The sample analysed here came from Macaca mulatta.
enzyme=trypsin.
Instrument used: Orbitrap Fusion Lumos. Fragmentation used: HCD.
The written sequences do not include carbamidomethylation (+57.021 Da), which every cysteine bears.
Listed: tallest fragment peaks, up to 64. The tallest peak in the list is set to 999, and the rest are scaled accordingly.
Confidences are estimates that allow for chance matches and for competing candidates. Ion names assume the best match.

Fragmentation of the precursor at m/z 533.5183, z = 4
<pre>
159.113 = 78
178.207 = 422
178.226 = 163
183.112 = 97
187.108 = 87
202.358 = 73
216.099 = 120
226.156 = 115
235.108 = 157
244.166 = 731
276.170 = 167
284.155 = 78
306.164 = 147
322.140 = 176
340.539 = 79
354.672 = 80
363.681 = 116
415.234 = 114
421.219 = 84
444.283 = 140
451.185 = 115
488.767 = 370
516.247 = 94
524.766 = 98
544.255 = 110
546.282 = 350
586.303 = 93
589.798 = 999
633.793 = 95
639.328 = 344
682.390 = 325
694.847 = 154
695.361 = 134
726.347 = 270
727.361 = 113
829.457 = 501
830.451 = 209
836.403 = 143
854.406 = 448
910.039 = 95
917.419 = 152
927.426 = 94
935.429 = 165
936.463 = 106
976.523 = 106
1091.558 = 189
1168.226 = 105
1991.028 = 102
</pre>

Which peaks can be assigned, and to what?
| m/z | ion |
|---|---|
| 244.166 | y2 |
| 444.283 | y4 |
| 682.390 | y6 |
| 829.457 | y7 |
| 415.234 | y7++ |
| 976.523 | y8 |
| 488.767 | y8++ |
| 1091.558 | y9 |
| 546.282 | y9++ |
| 589.798 | y10++ |
| 639.328 | y11++ |
| 276.170 | b2 |
| 726.347 | b6 |
| 363.681 | b6++ |
| 854.406 | b7 |
| 226.156 | y2-H2O |
| 694.847 | y12-NH3++ |
| 354.672 | b6-H2O++ |
| 836.403 | b7-H2O |
| 159.113 | int(VS-CO) |
| 187.108 | int(VS) |
| 216.099 | int(SQ) |
| 235.108 | int(FS) |
| 451.185 | int(SEFS) |

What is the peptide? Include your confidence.
FKSEFSQVSN(deam)FFTHSLPK 0.99

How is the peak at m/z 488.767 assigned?
The peak at m/z 488.767 comes from y8++, that is, the last 8 residues (FFTHSLPK), charge 2+.